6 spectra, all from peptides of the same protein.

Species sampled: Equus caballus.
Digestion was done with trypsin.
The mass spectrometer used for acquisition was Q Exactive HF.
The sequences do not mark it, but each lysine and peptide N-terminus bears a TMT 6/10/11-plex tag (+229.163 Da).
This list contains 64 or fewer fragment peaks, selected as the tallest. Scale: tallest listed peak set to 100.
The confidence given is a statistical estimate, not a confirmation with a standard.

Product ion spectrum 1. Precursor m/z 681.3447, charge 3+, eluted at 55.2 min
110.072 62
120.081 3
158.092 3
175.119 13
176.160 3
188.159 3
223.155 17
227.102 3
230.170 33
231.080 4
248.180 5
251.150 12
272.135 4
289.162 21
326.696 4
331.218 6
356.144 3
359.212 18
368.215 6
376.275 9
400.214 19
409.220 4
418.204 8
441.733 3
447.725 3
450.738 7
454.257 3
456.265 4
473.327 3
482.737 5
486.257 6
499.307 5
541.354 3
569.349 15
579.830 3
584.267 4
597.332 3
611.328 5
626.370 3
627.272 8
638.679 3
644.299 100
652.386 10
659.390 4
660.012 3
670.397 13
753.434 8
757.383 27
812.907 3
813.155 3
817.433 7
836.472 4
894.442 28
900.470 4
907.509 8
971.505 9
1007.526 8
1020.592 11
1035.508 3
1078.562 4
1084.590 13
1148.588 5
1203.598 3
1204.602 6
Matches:
1. EPLTM[Oxidation]M[Oxidation]ALHIPEENR 99%
Fragment annotation:
m/z 110.07: imm H
m/z 158.09: y1-NH3
m/z 175.12: y1
m/z 223.16: int LH-CO
m/z 227.10: int PE
m/z 230.17: cleaved tag
m/z 251.15: int LH
m/z 272.14: y2-NH3
m/z 289.16: y2
m/z 331.22: a1
m/z 356.14: int PEE
m/z 359.21: b1
m/z 418.20: y3
m/z 447.73: y7 2+
m/z 456.27: b2
m/z 541.35: a3
m/z 569.35: b3
m/z 627.27: y5-NH3
m/z 644.30: y5
m/z 652.39: b4-H2O
m/z 660.01: p-CH4SO 3+
m/z 670.40: b4
m/z 753.43: b5-CH4SO
m/z 757.38: y6
m/z 817.43: b5
m/z 894.44: y7
m/z 900.47: b6-CH4SO
m/z 971.51: b7-CH4SO
m/z 1007.53: y8
m/z 1035.51: b7
m/z 1078.56: y9
m/z 1084.59: b8-CH4SO
m/z 1148.59: b8

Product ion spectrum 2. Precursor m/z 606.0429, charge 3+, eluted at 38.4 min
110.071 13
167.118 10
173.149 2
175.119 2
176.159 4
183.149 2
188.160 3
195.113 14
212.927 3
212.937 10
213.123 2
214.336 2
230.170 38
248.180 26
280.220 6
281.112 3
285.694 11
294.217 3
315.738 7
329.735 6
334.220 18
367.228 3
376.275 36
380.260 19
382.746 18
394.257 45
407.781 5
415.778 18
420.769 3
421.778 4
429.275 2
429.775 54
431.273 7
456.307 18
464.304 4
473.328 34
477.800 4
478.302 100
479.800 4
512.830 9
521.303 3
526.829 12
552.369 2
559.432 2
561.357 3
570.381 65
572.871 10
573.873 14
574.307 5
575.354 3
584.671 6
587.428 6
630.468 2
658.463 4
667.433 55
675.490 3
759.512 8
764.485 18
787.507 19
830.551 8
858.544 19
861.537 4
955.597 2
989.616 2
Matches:
1. KAEAPPPPPPK 99%
Fragment annotation:
m/z 167.12: int PP-CO
m/z 195.11: int PP
m/z 230.17: cleaved tag
m/z 285.69: y3 2+
m/z 294.22: b1 2+
m/z 329.74: b2 2+
m/z 334.22: y4 2+
m/z 376.28: y1
m/z 382.75: y5 2+
m/z 394.26: b3 2+
m/z 420.77: b4-H2O 2+
m/z 429.78: b4 2+
m/z 431.27: y6 2+
m/z 473.33: y2
m/z 478.30: b5 2+
m/z 479.80: y7 2+
m/z 526.83: b6 2+
m/z 552.37: y3-H2O
m/z 559.43: a1
m/z 570.38: y3
m/z 575.35: b7 2+
m/z 587.43: b1
m/z 630.47: a2
m/z 658.46: b2
m/z 667.43: y4
m/z 759.51: a3
m/z 764.49: y5
m/z 787.51: b3
m/z 830.55: a4
m/z 858.54: b4
m/z 861.54: y6
m/z 955.60: b5

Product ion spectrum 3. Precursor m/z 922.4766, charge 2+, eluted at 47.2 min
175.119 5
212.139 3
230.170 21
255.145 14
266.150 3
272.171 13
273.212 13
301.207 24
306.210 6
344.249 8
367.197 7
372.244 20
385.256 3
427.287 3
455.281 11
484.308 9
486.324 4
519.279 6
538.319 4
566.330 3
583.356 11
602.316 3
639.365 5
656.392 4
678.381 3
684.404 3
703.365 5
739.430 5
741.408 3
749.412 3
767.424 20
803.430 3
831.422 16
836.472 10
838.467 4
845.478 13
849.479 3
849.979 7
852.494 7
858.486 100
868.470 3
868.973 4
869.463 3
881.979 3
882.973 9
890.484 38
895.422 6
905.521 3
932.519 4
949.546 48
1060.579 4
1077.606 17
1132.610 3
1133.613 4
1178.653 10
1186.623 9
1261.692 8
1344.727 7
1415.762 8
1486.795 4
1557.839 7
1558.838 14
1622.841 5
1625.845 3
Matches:
1. AAM[Oxidation]M[Oxidation]TQPPATPTLPR 99%
Fragment annotation:
m/z 175.12: y1
m/z 230.17: cleaved tag
m/z 255.15: y2-NH3
m/z 266.15: int PPA
m/z 272.17: y2
m/z 273.21: a1
m/z 301.21: b1
m/z 344.25: a2
m/z 367.20: int PPAT
m/z 372.24: b2
m/z 385.26: y3
m/z 455.28: b3-CH4SO
m/z 519.28: b3
m/z 566.33: y5-NH3
m/z 583.36: y5
m/z 602.32: b4-CH4SO
m/z 684.40: y6
m/z 703.37: b5-CH4SO
m/z 831.42: b6-CH4SO
m/z 852.49: y8
m/z 890.48: p-CH4SO 2+
m/z 895.42: b6
m/z 932.52: y9-NH3
m/z 949.55: y9
m/z 1060.58: y10-NH3
m/z 1077.61: y10
m/z 1178.65: y11
m/z 1261.69: y12-CH4SO

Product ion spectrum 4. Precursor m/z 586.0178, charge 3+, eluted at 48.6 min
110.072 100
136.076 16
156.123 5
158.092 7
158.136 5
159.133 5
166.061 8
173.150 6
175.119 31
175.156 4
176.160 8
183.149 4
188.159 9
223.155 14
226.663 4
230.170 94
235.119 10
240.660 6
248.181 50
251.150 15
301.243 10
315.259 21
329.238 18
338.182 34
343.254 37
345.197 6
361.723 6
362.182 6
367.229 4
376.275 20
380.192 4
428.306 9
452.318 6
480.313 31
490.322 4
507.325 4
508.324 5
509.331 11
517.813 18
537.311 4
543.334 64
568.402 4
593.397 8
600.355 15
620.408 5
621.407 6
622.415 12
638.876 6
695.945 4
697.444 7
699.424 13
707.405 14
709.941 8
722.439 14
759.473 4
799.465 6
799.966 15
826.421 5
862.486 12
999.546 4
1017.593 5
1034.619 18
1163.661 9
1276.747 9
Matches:
1. LHLEPIKEYR 99%
Fragment annotation:
m/z 110.07: imm H
m/z 136.08: imm Y
m/z 158.09: y1-NH3
m/z 175.12: y1
m/z 223.16: int HL-CO
m/z 230.17: cleaved tag
m/z 240.66: b2 2+
m/z 251.15: int HL
m/z 315.26: a1
m/z 338.18: y2
m/z 343.25: b1
m/z 361.72: b4 2+
m/z 362.18: int HLE-H2O
m/z 380.19: int HLE
m/z 452.32: a2
m/z 480.31: b2
m/z 517.81: y6 2+
m/z 568.40: int PIK
m/z 593.40: b3
m/z 638.88: y8 2+
m/z 697.44: int EPIK
m/z 707.41: y9 2+
m/z 709.94: b8 2+
m/z 722.44: b4
m/z 1017.59: y6-NH3
m/z 1034.62: y6
m/z 1163.66: y7
m/z 1276.75: y8

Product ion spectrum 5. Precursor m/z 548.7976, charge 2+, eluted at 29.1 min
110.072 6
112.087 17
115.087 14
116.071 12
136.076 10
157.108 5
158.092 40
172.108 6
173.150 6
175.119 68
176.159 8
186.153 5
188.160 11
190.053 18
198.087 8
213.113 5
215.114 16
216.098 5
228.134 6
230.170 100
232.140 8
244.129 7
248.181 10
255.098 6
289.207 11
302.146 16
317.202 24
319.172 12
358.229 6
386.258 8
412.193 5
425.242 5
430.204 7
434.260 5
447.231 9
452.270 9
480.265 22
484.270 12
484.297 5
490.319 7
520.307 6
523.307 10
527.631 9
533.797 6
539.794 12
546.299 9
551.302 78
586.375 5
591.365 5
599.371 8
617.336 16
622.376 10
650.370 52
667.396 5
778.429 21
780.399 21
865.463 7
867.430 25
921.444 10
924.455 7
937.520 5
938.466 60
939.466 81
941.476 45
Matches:
1. SYAVQSGR 99%
Fragment annotation:
m/z 112.09: imm R-NH3
m/z 136.08: imm Y
m/z 157.11: y1-H2O
m/z 158.09: y1-NH3
m/z 175.12: y1
m/z 198.09: int QS-H2O
m/z 215.11: y2-NH3
m/z 216.10: int QS
m/z 228.13: int VQ
m/z 230.17: cleaved tag
m/z 232.14: y2
m/z 289.21: a1
m/z 302.15: y3-NH3
m/z 317.20: b1
m/z 319.17: y3
m/z 430.20: y4-NH3
m/z 447.23: y4
m/z 452.27: a2
m/z 480.27: b2
m/z 523.31: a3
m/z 539.79: p-H2O 2+
m/z 546.30: y5
m/z 551.30: b3
m/z 617.34: y6
m/z 622.38: a4
m/z 650.37: b4
m/z 778.43: b5
m/z 780.40: y7
m/z 865.46: b6

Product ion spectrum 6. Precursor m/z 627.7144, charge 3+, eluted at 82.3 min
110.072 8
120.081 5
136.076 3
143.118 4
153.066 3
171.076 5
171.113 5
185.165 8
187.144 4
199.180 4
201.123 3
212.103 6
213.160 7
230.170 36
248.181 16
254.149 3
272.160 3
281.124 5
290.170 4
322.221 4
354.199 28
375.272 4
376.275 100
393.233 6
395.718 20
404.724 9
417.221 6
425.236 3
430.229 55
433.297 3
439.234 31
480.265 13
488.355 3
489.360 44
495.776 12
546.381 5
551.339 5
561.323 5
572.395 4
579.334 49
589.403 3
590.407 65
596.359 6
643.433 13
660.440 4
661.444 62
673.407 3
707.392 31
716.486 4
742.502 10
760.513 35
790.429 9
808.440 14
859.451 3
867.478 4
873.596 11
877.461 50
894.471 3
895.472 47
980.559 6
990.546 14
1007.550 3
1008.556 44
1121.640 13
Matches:
1. YSVQTSLIVATLK 99%
Fragment annotation:
m/z 136.08: imm Y
m/z 143.12: int VA-CO
m/z 171.11: int VA
m/z 185.17: int IV-CO
m/z 201.12: int SL
m/z 213.16: int IV
m/z 230.17: cleaved tag
m/z 254.15: int VAT-H2O
m/z 272.16: int VAT
m/z 322.22: y4-H2O 2+
m/z 376.28: y1
m/z 393.23: b1
m/z 430.23: int QTSL
m/z 480.27: b2
m/z 489.36: y2
m/z 551.34: a3
m/z 561.32: b3-H2O
m/z 572.40: y3-H2O
m/z 579.33: b3
m/z 590.41: y3
m/z 643.43: y4-H2O
m/z 661.44: y4
m/z 707.39: b4
m/z 742.50: y5-H2O
m/z 760.51: y5
m/z 790.43: b5-H2O
m/z 808.44: b5
m/z 867.48: a6
m/z 873.60: y6
m/z 877.46: b6-H2O
m/z 895.47: b6
m/z 980.56: a7
m/z 990.55: b7-H2O
m/z 1008.56: b7
m/z 1121.64: b8

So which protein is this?
Ryanodine receptor 1 (RYR1, A0A3Q2ID92).